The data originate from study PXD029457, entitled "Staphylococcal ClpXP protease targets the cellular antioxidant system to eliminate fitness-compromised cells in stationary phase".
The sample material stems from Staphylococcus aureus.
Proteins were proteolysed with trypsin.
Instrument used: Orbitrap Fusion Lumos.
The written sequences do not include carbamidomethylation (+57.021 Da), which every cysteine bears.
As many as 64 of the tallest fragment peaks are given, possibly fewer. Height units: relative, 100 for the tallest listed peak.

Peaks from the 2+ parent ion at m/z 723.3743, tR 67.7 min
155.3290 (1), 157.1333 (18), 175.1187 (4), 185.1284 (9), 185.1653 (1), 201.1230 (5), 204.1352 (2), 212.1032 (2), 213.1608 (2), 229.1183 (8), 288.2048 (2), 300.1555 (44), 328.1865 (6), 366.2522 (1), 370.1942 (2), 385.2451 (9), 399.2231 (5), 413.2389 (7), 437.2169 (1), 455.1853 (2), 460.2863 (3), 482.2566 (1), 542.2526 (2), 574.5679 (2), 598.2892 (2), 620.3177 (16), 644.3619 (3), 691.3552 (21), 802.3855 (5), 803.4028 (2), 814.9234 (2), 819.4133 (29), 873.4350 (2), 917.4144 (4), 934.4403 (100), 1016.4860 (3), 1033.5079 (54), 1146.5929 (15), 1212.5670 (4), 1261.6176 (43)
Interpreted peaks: {"157.1333": "a2", "175.1187": "y1", "185.1284": "b2", "185.1653": "LV-28 internal", "201.1230": "ID-28 internal", "213.1608": "LV internal", "229.1183": "ID internal", "288.2048": "y2", "300.1555": "b3", "328.1865": "DLV internal", "385.2451": "a4", "413.2389": "b4", "460.2863": "y4", "620.3177": "y5", "691.3552": "y6", "802.3855": "y7-17", "819.4133": "y7", "917.4144": "y8-17", "934.4403": "y8", "1016.4860": "y9-17", "1033.5079": "y9", "1146.5929": "y10", "1261.6176": "y11"}
Candidate: AIDLVDQACATIR
Confidence in the match: 0.99
Formula: C60H104N18O21S
Error: -0.3 ppm
Cleavages seen: 10 of 12
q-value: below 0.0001
From protein: Chaperone protein ClpB (clpB, Q99VB5)
Residues: 389-401
Order not fixed by the main ion series: A1-I2, A10-T11